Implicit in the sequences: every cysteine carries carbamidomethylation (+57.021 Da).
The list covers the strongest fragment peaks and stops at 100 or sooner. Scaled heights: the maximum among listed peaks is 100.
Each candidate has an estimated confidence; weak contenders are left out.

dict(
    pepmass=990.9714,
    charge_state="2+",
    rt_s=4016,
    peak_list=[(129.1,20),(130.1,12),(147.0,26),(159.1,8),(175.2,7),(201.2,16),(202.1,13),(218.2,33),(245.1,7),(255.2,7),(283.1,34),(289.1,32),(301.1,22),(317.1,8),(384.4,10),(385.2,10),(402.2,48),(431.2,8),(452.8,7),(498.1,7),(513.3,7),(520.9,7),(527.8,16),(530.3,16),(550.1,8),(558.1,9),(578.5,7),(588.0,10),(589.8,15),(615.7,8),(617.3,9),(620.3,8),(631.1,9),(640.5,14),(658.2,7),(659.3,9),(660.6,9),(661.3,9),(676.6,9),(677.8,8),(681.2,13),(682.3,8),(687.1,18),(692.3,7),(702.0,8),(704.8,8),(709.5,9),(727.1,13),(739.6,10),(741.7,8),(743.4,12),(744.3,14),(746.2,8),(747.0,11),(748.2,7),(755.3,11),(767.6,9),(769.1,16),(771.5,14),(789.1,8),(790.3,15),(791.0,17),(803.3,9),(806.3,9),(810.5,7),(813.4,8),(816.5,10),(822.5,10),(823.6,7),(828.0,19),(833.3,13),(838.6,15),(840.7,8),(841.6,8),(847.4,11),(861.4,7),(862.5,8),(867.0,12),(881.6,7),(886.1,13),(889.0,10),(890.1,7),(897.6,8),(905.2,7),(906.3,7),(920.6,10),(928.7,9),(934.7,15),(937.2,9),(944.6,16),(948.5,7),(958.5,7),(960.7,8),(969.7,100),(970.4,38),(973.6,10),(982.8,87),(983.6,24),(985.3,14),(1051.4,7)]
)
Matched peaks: {"129.1": "y1-H2O", "147.0": "y1", "218.2": "y2", "283.1": "b3-H2O", "289.1": "y3", "301.1": "b3", "402.2": "y4", "513.3": "y5-NH3", "530.3": "y5", "659.3": "y6", "822.5": "y7", "982.8": "prec-NH3++"}
Call: (carb)-ASVTPEMERDYEQIAAK
How sure: 85%
Modifications: carbamylation on the N-terminus | Elemental formula: C83H133N23O31S | Intensity explained: 25% | Bonds covered: 8 of 16 | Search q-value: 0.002 | Measured neutral mass: 1979.928 Da | Residues the ladder does not order: A1-V3, T4-D10

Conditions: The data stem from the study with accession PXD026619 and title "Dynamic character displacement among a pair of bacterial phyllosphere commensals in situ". Species listed for the study: Rhizobium sp. Leaf68 and Sphingomonas sp. Leaf257. Proteolysis was carried out with trypsin. Precursors were fragmented using HCD; instrument: Orbitrap Fusion. Low-resolution MS/MS; allow 0.5 m/z on fragment masses.